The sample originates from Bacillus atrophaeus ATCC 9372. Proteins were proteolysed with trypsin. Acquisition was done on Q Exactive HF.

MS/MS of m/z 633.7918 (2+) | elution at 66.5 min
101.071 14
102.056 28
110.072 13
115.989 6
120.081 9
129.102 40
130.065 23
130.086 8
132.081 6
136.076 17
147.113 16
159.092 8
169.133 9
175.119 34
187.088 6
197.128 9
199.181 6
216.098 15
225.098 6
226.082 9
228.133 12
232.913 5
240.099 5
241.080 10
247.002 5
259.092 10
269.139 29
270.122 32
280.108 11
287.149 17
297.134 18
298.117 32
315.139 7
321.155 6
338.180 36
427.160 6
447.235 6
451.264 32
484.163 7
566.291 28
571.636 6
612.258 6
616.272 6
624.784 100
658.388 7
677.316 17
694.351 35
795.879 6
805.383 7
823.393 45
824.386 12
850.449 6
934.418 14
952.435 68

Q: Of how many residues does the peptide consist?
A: 9 residues long.

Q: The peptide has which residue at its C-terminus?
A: R (arginine).

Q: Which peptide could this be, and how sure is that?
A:
- QWEEQDIYR - confident, 99%

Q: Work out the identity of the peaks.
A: 624.78: parent-H2O(2+); 952.44: y7; 823.39: y6; 338.18: y2; 694.35: y5; 175.12: y1; 451.26: y3; 298.12: b2-NH3; 566.29: y4; 102.06: imm(E); 297.13: b2-H2O; 136.08: imm(Y); 287.15: a2; 101.07: a1; 934.42: y7-H2O; 259.09: internal EE; 241.08: internal EE-H2O; 159.09: imm(W); 805.38: y6-H2O; 427.16: b3-NH3; 321.16: y2-NH3